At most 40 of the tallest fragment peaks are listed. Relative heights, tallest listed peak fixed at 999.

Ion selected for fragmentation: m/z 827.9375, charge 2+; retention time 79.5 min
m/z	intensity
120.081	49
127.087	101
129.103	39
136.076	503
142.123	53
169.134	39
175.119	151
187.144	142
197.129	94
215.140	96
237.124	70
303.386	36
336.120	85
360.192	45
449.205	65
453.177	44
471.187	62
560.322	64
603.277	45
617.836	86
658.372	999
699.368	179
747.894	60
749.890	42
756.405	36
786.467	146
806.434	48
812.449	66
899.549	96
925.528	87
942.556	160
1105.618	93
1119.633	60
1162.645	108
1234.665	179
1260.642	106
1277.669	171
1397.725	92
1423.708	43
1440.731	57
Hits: no reliable match

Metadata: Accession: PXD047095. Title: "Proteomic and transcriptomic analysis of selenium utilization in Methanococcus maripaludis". Sample organism: Methanococcus maripaludis. Recorded for this sample: strain: JJ (DSM 2067); genome: CP026606; material: cells; medium: McSe medium. enzyme=trypsin. Measured on Q Exactive (HCD).